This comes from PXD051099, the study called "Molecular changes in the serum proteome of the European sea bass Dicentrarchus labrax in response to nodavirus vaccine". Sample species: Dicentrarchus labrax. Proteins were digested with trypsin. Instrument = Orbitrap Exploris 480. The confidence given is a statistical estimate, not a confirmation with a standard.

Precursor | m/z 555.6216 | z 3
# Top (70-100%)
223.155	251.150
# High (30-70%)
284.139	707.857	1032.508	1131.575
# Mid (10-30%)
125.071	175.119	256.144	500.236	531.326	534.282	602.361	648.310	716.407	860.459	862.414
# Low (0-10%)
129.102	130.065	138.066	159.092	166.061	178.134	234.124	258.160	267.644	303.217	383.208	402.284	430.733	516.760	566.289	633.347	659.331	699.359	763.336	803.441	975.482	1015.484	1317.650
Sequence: HLPWVGDGSNAEVKR, 0.99
Mods: none
Formula: C73H113N23O22
Monoisotopic mass: 1663.8431 Da
Precursor error: -0.0 ppm
Matched intensity: 85%
Backbone bonds with an ion: 13 of 14
Protein: Macrophage stimulating 1 (mst1, A0A8P4K5J9)
Position in protein: 136-150
Precursor neutral mass: 1663.843 Da
Assignments: 175.119: y_1; 303.217: y_2; 402.284: y_3; 531.326: y_4; 602.361: y_5; 716.407: y_6; 803.441: y_7; 860.459: y_8; 430.733: y_8^2; 975.482: y_9; 1032.508: y_10; 516.760: y_10^2; 1131.575: y_11; 566.289: y_11^2; 1317.650: y_12; 659.331: y_12^2; 707.857: y_13^2; 251.150: b_2; 534.282: b_4; 267.644: b_4^2; 633.347: b_5; 862.414: b_8; 1015.484: y_10-NH3; 223.155: a_2; 256.144: internal PW-CO; 284.139: internal PW; 383.208: internal PWV; 159.092: immonium W